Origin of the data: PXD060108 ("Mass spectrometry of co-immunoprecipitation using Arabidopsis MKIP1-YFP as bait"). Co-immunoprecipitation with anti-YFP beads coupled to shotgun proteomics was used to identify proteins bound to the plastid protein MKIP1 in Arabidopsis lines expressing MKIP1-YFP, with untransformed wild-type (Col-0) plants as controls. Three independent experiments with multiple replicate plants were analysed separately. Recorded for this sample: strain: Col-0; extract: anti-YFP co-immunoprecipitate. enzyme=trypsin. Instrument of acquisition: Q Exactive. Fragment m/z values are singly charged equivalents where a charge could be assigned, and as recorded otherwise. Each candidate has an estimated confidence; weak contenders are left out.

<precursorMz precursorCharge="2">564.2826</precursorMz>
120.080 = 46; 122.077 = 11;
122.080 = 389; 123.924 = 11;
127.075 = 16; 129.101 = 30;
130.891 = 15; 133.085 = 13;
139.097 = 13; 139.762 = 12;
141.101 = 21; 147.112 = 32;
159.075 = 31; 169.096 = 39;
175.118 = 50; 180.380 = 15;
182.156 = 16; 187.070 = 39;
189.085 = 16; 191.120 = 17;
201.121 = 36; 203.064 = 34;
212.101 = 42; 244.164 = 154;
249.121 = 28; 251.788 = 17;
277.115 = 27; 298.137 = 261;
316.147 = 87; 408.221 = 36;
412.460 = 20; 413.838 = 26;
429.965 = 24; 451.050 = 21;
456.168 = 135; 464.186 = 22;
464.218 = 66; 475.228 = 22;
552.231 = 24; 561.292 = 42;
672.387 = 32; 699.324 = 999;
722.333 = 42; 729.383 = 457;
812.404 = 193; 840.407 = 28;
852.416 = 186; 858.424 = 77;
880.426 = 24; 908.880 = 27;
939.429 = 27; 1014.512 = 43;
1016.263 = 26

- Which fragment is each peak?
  {"y1": 147.11, "y2": 244.16, "y6": 699.32, "y7": 812.40, "b2": 203.06, "b3": 316.15, "y1-H2O": 129.10, "b3-H2O": 298.14, "int(SL)": 201.12, "int(PN)": 212.10, "int(PNDE)": 456.17}

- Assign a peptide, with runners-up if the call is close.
  1) DSLLPNDEPK, probability 99%